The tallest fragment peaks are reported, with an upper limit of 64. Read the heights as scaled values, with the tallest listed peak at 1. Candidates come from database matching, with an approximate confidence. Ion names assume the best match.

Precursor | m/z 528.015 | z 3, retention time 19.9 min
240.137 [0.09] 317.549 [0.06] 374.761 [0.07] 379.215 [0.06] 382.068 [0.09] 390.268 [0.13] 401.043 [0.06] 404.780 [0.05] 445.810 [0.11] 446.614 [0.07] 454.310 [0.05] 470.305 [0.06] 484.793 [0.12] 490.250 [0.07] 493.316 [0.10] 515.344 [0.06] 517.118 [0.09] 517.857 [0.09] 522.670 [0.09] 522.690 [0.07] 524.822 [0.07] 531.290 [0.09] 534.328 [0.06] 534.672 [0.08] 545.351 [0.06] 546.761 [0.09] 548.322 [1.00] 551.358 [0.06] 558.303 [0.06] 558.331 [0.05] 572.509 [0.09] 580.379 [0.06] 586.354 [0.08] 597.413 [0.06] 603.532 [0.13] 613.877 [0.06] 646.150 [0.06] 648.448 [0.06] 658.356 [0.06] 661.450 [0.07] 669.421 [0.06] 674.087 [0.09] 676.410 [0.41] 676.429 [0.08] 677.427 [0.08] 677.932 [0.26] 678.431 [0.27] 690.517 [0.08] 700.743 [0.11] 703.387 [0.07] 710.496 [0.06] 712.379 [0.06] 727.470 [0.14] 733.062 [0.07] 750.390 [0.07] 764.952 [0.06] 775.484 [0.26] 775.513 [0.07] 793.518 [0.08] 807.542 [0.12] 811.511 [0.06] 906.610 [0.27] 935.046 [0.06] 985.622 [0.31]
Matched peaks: 548.32 -> y4, 676.41 -> y5 +K, 775.48 -> y6 +V, 985.62 -> y8 +PL, 493.32 -> y8²⁺, 613.88 -> y10²⁺ +QL, 677.93 -> y11²⁺ +K, 727.47 -> y12²⁺ +V, 597.41 -> b5, 807.54 -> b7 +PL, 906.61 -> b8 +V, 517.86 -> b9²⁺ +K, 531.29 -> y4-NH3, 484.79 -> y8-NH3²⁺, 669.42 -> y11-NH3²⁺, 580.38 -> b5-NH3, 677.43 -> b6-NH3, 678.43 -> y11²⁺+i
Candidate sequences:
  KVKQLPLVKPYLR [99%]
PTMs: none | Molecular formula: C76H132N20O16 | Calculated monoisotopic mass: 1581.0130 Da | Cleavages seen: 7 of 12 | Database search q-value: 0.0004 | Precursor neutral mass: 1581.023 Da | Stretches of unproven order: Q4-L5, P6-L7, P10-R13

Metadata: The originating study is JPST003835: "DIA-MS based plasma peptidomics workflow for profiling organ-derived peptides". The sample comes from Mus musculus. Sample conditions: material: liver; extract: endogenous peptide extract. No protease step here; the peptides were measured undigested. The instrument in this experiment was timsTOF HT.